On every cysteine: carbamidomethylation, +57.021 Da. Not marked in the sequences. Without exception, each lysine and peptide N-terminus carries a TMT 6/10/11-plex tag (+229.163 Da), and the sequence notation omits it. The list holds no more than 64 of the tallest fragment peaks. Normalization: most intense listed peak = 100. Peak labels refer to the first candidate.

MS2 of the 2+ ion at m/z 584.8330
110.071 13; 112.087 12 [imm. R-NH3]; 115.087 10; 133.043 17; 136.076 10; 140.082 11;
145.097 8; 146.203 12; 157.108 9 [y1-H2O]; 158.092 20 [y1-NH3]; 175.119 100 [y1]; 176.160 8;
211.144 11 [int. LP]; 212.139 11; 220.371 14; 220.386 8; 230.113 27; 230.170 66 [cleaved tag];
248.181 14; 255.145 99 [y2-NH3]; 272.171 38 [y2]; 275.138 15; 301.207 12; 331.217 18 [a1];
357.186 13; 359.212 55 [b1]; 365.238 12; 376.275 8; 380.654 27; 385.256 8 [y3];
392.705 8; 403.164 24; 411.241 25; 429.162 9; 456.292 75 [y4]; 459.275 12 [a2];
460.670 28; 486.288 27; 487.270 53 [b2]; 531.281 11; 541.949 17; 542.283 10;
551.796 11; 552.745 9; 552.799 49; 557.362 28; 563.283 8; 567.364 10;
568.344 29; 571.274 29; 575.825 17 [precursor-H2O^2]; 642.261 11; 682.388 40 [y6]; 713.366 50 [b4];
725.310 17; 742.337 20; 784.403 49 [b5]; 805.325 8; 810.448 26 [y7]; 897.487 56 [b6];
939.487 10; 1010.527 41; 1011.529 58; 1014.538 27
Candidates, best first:
  EQPEALPR, probability 99%
Monoisotopic mass: 1167.6451 Da; Mass error: +5.4 ppm; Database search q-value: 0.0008; Neutral mass: 1167.651 Da; Stretches of unproven order: P3-E4

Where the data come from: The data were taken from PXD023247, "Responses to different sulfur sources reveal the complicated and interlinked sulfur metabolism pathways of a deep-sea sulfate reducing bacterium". The sample under study is from Oceanidesulfovibrio marinus. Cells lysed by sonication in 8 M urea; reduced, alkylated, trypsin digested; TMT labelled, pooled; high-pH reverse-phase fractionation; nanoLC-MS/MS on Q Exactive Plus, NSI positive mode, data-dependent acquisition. Conditions of this sample: run type: fraction series; strain: CS1; material: cells. enzyme=trypsin. Instrument and fragmentation method: Q Exactive Plus, HCD.